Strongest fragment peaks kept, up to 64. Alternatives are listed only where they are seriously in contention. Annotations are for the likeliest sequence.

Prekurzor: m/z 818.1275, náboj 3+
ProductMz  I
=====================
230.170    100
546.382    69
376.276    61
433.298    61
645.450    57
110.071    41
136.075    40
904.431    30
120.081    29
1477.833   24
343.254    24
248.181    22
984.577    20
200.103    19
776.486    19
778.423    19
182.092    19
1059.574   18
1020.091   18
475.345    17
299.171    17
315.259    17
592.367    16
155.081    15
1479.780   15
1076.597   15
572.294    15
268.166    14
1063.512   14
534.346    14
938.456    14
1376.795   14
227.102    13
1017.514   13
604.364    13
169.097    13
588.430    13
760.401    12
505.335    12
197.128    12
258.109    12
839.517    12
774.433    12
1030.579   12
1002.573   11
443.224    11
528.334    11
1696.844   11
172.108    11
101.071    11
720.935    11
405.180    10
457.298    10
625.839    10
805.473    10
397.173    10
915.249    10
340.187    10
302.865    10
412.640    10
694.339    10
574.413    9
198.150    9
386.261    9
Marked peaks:
* 230.170 = intact tag
* 546.382 = y3
* 376.276 = y1
* 433.298 = y2
* 645.450 = y4
* 120.081 = immonium F
* 984.577 = y13++
* 200.103 = b2
* 776.486 = y5
* 182.092 = b2-H2O
* 1059.574 = b8-NH3
* 1020.091 = y14++
* 299.171 = b3
* 592.367 = int SFK(+229.16)
* 1076.597 = b8
* 172.108 = a2
* 101.071 = a1
* 405.180 = int FEQ
* 397.173 = b4-NH3
Assignment: QAVDASFK(+229.16)PVFEQMVLGK(+229.16)
How sure: 99%
Not ruled out: -
Theoretical neutral mass: 2451.3601 Da
Mass error: +0.2 ppm
Matched intensity: 47%
Bond coverage: 10 of 17
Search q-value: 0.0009
Protein match: Uridine phosphorylase 1 (UPP1, A0ABI7XSI2)
Organism: Felis catus
Measured neutral mass: 2451.361 Da

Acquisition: organism=Felis catus. Sample details: material: kidney medulla. Peptides were generated by digestion with trypsin. MS used: Orbitrap Fusion Lumos.